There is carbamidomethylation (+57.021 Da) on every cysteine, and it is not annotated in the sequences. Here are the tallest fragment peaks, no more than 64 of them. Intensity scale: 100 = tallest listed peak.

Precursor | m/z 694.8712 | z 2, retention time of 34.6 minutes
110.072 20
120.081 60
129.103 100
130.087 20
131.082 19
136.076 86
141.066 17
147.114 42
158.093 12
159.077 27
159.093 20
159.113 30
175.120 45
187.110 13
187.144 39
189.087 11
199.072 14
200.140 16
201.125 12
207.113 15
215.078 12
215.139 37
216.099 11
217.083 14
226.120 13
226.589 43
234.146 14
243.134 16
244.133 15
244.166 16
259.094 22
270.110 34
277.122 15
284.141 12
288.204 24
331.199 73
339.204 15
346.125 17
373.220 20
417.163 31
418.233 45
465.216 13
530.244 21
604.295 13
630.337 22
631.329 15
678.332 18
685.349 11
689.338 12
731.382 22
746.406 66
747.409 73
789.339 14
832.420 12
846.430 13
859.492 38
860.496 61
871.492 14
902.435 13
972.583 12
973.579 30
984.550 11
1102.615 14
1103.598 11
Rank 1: ASEELISQISPSK
Probability: 0.99
Error: +6.0 ppm
Intensity explained: 35%
Backbone bonds with an ion: 8 of 12
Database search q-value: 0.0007
Peak identities: 129.10 y1-H2O | 130.09 y1-NH3 | 131.08 a2 | 141.07 b2-H2O | 147.11 y1 | 159.08 b2 | 234.15 y2 | 270.11 b3-H2O | 331.20 y3 | 346.13 internal SEE | 417.16 b4 | 418.23 y4 | 530.24 b5 | 746.41 y7 | 859.49 y8 | 972.58 y9

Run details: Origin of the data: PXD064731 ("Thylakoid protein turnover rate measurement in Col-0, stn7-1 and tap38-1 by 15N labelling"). Organism(s): Arabidopsis thaliana. Conditions of this sample: strain: Col-0; genotype: wild type; treatment: 15N metabolic labelling. Digestion of the proteins employed trypsin. The instrument was Orbitrap Exploris 240, and the fragmentation method was HCD.